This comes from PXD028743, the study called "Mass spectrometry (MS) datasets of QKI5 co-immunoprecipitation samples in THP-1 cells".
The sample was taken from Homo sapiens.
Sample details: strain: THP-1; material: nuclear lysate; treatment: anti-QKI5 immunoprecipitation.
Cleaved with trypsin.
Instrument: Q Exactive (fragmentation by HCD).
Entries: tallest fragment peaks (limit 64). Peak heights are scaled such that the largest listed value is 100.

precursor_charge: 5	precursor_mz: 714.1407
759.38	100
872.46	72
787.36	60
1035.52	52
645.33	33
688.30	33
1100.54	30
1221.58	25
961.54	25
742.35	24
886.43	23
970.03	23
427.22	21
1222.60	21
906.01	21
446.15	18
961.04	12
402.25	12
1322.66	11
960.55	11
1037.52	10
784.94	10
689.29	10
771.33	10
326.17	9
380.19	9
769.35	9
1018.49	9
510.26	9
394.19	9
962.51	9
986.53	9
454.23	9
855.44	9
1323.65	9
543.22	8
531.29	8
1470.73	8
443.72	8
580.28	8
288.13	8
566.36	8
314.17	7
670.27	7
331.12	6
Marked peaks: int(TW) at 288.13, int(VVD) at 314.17, int(PEV) at 326.17, y6(2+) at 380.19, y3 at 402.25, b4 at 427.22, int(SQDD) at 446.15, int(PEVQ) at 454.23, b5-H2O at 510.26, y4 at 531.29, y5 at 645.33, b6-H2O at 670.27, b6 at 688.30, y6-NH3 at 742.35, y6 at 759.38, b7-H2O at 769.35, b7 at 787.36, y7-NH3 at 855.44, y7 at 872.46, b8 at 886.43, y8-NH3 at 1018.49, y8 at 1035.52, b10 at 1100.54, y9 at 1221.58, y10 at 1322.66
Best hit: TPEVTC(+57.02)VVVDVSQDDPEVQFTWYINNEQVR (0.90)
Modified residues: carbamidomethylation on C6
Molecular formula: C156H236N40O54S
Bond coverage: 13 of 29
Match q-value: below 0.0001